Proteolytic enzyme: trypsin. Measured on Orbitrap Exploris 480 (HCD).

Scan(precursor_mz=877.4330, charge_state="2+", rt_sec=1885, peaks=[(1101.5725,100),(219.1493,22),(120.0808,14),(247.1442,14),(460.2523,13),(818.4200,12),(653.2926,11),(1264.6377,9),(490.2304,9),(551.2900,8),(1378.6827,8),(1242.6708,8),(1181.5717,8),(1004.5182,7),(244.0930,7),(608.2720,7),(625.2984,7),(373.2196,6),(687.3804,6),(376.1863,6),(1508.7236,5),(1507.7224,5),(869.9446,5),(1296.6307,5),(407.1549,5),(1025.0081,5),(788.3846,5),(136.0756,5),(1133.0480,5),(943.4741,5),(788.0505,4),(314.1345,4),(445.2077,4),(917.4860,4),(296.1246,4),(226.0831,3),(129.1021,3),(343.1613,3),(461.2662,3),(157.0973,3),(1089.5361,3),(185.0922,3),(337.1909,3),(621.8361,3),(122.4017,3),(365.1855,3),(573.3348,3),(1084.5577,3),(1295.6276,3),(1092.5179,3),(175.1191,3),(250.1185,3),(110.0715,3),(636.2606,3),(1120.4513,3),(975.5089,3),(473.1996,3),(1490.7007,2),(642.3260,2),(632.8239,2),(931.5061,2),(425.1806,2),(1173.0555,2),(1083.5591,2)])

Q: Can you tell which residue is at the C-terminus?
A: It is arginine (R).

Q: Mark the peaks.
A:
120.08  immonium F
136.08  immonium Y
157.10  int. PS-CO
175.12  y(1)
185.09  int. PS
219.15  a(2)
226.08  int. EN-H2O
244.09  int. EN
247.14  b(2)
343.16  int. VEN
373.22  y(3)
376.19  b(3)
407.15  int. ENY
460.25  y(4)
473.20  b(4)-NH3
490.23  b(4)
551.29  y(10)^2
573.33  y(5)
625.30  a(5)
632.82  y(11)^2
636.26  b(5)-NH3
642.33  int. PSVMNI
653.29  b(5)
687.38  y(6)
818.42  y(7)
917.49  y(8)
1004.52  y(9)
1083.56  y(10)-H2O
1084.56  y(10)-H2O M+1
1101.57  y(10)
1264.64  y(11)
1378.68  y(12)
1490.70  y(13)-NH3
1507.72  y(13)
1508.72  y(13) M+1

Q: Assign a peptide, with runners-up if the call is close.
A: {"FVENYPSVMNISPTR": 0.99}